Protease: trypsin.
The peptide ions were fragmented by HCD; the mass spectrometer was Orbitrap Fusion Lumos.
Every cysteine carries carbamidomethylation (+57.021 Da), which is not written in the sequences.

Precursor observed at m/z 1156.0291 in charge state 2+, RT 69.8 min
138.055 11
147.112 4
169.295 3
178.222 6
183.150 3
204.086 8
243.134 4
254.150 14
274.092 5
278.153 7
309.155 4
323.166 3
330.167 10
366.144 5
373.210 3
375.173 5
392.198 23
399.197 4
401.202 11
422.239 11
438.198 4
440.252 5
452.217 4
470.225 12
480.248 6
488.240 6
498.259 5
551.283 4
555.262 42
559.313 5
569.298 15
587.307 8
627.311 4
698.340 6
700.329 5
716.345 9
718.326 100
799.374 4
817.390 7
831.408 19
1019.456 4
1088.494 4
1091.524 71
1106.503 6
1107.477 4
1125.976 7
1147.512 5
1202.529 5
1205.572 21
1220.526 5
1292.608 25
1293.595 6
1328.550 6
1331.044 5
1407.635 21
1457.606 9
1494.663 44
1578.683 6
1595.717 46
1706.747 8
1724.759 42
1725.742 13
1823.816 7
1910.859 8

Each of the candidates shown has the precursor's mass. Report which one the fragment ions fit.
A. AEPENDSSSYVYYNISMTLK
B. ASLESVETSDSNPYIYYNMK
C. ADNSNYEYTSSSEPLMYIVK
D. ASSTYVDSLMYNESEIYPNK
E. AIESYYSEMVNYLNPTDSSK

Choose B, ASLESVETSDSNPYIYYNMK. Matched b and y fragment ions: 1 for A, 23 for B, 1 for C, 1 for D and 3 for E.

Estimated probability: 99%
Assigned peaks: y(5) 718.33; y(8) 1091.52; y(13) 1595.72; y(12) 1494.66; y(14) 1724.76; y(4) 555.26; y(10) 1292.61; y(3) 392.20; y(11) 1407.64; y(9) 1205.57; y(6) 831.41; b(6)-H2O 569.30; b(3)-H2O 254.15; b(5)-H2O 470.23; b(4) 401.20; int SLE 330.17; b(7) 716.35; y(14)-H2O 1706.75; b(6) 587.31; y(16) 1910.86; y(15) 1823.82; y(2) 278.15; b(8) 817.39; b(7)-H2O 698.34; b(5) 488.24; b(11) 1106.50; y(13)-NH3 1578.68; b(12)-H2O 1202.53; y(3)-NH3 375.17; a(6) 559.31; b(12) 1220.53; parent-NH3²⁺ 1147.51; b(11)-H2O 1088.49; int LE 243.13; b(10) 1019.46; b(8)-H2O 799.37; y(1) 147.11; a(4) 373.21